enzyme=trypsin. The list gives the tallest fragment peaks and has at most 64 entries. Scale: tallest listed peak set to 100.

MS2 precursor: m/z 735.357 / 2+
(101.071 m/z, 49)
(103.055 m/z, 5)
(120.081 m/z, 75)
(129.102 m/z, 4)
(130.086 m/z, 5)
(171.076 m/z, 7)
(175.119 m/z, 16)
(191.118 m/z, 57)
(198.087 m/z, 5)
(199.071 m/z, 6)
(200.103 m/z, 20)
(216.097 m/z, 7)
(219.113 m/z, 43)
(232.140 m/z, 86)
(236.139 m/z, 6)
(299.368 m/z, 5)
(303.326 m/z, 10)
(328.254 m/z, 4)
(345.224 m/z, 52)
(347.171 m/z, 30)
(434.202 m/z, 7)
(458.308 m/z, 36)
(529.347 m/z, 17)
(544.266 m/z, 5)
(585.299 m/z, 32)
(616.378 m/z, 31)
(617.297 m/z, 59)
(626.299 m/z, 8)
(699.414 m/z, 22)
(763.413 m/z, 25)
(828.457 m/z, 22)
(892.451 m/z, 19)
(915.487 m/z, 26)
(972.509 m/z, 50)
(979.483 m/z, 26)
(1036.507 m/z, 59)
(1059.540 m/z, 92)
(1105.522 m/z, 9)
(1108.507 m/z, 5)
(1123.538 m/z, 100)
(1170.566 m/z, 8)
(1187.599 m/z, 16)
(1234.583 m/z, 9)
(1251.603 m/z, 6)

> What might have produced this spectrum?
1) FAQSGSEM[Oxidation]SALLGR	secure

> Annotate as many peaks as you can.
imm Q: 101.071
imm F: 120.081
y1: 175.119
a2: 191.118
QS-18 internal: 198.087
AQ internal: 200.103
QS internal: 216.097
b2: 219.113
y2: 232.140
y3: 345.224
b3: 347.171
b4: 434.202
y4: 458.308
y5: 529.347
y6: 616.378
y12-18^2: 617.297
y12^2: 626.299
y7-64: 699.414
y7: 763.413
y8-64: 828.457
y8: 892.451
y9-64: 915.487
y10-64: 972.509
y9: 979.483
y10: 1036.507
y11-64: 1059.540
y11-18: 1105.522
y11: 1123.538
y12-64: 1187.599
y12-17: 1234.583
y12: 1251.603

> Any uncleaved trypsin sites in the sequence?
No, none.

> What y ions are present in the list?
y1, y2, y3, y4, y5, y6, y7, y8, y9, y10, y11 and y12.

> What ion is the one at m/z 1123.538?
m/z 1123.538 represents y11, namely the last 11 residues (SGSEMSALLGR), charge 1+.

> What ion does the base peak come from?
m/z 1123.538 is due to y11, that is, the last 11 residues (SGSEMSALLGR), charge 1+.